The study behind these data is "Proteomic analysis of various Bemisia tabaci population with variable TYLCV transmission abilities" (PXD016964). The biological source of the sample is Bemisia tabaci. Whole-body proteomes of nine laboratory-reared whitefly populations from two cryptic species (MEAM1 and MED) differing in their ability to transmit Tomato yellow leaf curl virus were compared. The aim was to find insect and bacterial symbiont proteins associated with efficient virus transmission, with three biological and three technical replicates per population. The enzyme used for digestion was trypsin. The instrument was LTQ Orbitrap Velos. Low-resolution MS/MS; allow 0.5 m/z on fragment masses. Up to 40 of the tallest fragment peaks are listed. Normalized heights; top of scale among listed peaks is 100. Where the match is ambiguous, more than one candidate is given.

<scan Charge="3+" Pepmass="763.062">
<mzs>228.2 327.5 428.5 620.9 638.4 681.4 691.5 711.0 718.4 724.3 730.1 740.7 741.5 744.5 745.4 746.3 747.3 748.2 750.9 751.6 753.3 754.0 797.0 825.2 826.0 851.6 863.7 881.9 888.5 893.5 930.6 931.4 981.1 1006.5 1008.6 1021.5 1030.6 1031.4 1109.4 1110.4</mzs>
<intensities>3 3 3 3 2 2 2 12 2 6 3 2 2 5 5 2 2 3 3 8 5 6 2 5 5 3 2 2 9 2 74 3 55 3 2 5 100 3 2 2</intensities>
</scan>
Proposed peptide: VQVTPIGPQLSLGEGPHWDEK, high
Formula: C103H159N27O32
Calculated monoisotopic mass: 2286.1644 Da
Intensity explained: 66%
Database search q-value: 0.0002
Protein's organism: Bemisia tabaci
Stretches of unproven order: V1-Q2, P5-G7, P8-K21
Peak labels: b2 = 228.2; b3 = 327.5; b4 = 428.5; y14^2 = 797.0; y17^2 = 930.6; y18^2 = 981.1; y19^2 = 1030.6